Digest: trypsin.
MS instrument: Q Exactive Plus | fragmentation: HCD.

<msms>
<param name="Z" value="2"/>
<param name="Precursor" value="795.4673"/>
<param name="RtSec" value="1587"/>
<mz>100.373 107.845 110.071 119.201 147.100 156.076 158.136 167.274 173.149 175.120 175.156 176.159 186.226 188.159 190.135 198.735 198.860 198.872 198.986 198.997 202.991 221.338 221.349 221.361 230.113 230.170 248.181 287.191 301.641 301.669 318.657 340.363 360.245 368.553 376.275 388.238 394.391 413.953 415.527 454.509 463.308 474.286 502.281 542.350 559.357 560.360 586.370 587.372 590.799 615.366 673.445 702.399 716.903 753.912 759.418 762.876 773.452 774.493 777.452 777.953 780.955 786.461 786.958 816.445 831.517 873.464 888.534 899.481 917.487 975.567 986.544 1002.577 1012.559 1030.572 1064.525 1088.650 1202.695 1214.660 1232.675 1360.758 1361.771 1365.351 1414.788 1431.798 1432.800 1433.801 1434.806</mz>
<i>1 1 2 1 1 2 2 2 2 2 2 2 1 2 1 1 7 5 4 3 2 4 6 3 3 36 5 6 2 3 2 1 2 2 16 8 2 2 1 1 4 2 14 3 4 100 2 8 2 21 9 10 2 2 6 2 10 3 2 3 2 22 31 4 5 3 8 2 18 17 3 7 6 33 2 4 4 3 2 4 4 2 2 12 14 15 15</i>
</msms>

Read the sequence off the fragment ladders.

The precursor's neutral mass is 1588.920 Da, given m/z 795.4673 and charge 2+.

Series: y; read from: C-terminus; start: water plus a proton (19.018):
y1 376.275: +357.257 = K(+229.16)
y2 463.308: +87.033 = S
y3 560.360: +97.052 = P
y4 673.445: +113.085 = L/I
y5 774.493: +101.048 = T
y6 831.517: +57.024 = G
y7 888.534: +57.017 = G
y8 975.567: +87.033 = S
y9 1088.650: +113.083 = L/I
y10 1202.695: +114.045 = N
MH+ - last y ion: 387.23 = perhaps A + S, or G + T, after taking off the terminal +229.16 (order unknown)

Take a proton (1.007) as the start and read the b series from the N-terminus:
b1 287.191: +286.184 = G with the terminal +229.16
b2 388.238: +101.047 = T
b3 502.281: +114.043 = N
b4 615.366: +113.085 = L/I
b5 702.399: +87.033 = S
b6 759.418: +57.019 = G
b7 816.445: +57.027 = G
b8 917.487: +101.042 = T
b9 1030.572: +113.085 = L/I
b11 1214.660: +184.088 = perhaps P + S (order unknown)
Beyond the last b ion, up to the whole peptide (MH+, less water): 357.26 = K(+229.16)

[+229.1629]-GTNLSGGTIPSK[+229.1629] matches; calculated mass 1588.919 Da. Caveat: nothing in these steps tells L from I.

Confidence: 99%
Fragment assignments: 560.360: y(3), 230.170: whole tag, 1030.572: b(9), 786.958: prec-NH3(2+), 786.461: prec-H2O(2+), 615.366: b(4), 917.487: b(8), 975.567: y(8), 376.275: y(1), 502.281: b(3), 702.399: b(5), 673.445: y(4), 888.534: y(7), 388.238: b(2), 587.372: a(4), 1002.577: a(9), 287.191: b(1), 1012.559: b(9)-H2O, 759.418: b(6), 831.517: y(6), 1088.650: y(9), 1202.695: y(10), 463.308: y(2), 816.445: b(7), 1214.660: b(11), 774.493: y(5), 542.350: y(3)-H2O, 899.481: b(8)-H2O, 360.245: a(2), 474.286: a(3)